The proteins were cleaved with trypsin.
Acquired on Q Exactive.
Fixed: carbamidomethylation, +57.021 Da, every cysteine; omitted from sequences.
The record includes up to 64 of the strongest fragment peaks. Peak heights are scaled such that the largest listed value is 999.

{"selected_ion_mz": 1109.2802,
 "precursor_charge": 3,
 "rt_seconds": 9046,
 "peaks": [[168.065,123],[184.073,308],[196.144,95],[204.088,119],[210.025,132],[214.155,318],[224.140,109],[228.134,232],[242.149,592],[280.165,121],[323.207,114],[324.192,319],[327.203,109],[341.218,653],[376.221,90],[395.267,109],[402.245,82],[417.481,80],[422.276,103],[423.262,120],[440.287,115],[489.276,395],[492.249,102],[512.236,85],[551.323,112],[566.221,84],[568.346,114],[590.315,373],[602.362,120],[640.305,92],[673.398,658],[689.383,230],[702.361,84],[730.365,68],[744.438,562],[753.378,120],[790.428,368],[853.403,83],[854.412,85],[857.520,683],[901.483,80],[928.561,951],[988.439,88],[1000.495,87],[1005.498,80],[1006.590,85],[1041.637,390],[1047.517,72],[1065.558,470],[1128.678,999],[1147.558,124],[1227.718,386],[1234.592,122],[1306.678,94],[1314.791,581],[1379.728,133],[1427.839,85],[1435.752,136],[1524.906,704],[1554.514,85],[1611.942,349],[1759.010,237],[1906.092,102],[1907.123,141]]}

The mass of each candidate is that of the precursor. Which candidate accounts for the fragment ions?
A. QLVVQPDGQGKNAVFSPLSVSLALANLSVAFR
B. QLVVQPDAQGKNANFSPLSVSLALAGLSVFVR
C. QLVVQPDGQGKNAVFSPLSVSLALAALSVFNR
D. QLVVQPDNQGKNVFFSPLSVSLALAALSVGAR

The answer is D, QLVVQPDNQGKNVFFSPLSVSLALAALSVGAR.

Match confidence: confident, 99%
Assignments: 402.245 -> y4; 489.276 -> y5; 602.362 -> y6; 673.398 -> y7; 744.438 -> y8; 857.520 -> y9; 928.561 -> y10; 1041.637 -> y11; 1128.678 -> y12; 1227.718 -> y13; 1314.791 -> y14; 1427.839 -> y15; 1524.906 -> y16; 1611.942 -> y17; 1759.010 -> y18; 1906.092 -> y19; 1379.728 -> y27++; 242.149 -> b2; 341.218 -> b3; 440.287 -> b4; 568.346 -> b5; 901.483 -> b16++; 224.140 -> b2-H2O; 323.207 -> b3-H2O; 324.192 -> b3-NH3; 422.276 -> b4-H2O; 423.262 -> b4-NH3; 551.323 -> b5-NH3; 1005.498 -> b9-NH3; 702.361 -> b13-NH3++; 214.155 -> a2; 228.134 -> VQ internal; 327.203 -> VVQ internal; 640.305 -> PDNQGK internal